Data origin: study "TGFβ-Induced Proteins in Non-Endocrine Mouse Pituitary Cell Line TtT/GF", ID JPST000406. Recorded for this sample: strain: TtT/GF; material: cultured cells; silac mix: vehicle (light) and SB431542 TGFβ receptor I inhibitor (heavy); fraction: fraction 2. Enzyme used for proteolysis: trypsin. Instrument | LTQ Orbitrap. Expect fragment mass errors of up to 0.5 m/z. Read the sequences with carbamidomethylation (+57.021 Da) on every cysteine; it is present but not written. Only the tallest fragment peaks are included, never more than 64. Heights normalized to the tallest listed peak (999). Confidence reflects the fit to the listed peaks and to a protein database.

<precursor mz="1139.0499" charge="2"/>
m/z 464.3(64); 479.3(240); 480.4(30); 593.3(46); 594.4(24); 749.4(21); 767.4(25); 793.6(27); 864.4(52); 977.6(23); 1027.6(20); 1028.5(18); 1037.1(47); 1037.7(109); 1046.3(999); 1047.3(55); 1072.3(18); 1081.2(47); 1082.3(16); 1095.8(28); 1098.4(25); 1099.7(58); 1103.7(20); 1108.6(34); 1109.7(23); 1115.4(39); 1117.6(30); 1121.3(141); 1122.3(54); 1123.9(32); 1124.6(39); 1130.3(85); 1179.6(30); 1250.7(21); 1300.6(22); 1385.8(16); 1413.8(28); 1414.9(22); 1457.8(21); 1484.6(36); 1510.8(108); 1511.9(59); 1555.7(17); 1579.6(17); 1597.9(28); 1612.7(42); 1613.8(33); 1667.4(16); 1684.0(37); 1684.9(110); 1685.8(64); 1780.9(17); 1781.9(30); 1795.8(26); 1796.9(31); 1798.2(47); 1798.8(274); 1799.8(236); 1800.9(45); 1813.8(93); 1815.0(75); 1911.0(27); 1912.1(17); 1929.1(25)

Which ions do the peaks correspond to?
479.3 y4
594.4 y5 +D
793.6 y7 +AQ
977.6 y9 +LA
1108.6 y10 +M
1179.6 y11 +A
1250.7 y12 +A
1510.8 y14 +PY
1597.9 y15 +S
1684.9 y16 +S
1813.8 y17 +E
1046.3 y19²⁺ +R[+6.0201]D
1103.7 y20²⁺ +D
464.3 b4
593.3 b5 +E
767.4 b7 +SS
1027.6 b9 +PY
1098.4 b10 +A
1300.6 b12 +AM
1484.6 b14 +LA
1555.7 b15 +A
1798.8 b17 +QD
1795.8 y17-H2O
1911.0 y18-H2O
1037.1 y19-H2O²⁺
749.4 b7-H2O
1781.9 b17-NH3
1130.3 precursor-H2O²⁺
480.4 y4 13C
1109.7 y10 13C
1511.9 y14 13C
1685.8 y16 13C
1799.8 b17 13C
1815.0 y17 13C

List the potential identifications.
#1 ADR[+6.0201]DESSPYAAMLAAQDVAQR[+6.0201] (0.99)

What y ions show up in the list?
y4, y5, y7, y9, y10, y11, y12, y14, y15, y16, y17, y19 and y20.

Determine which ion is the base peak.
m/z 1046.3 is y19²⁺: the last 19 residues (RDESSPYAAMLAAQDVAQR), charge 2+.

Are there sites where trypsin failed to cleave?
Missed cleavages: none.

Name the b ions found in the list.
b4, b5, b7, b9, b10, b12, b14, b15 and b17.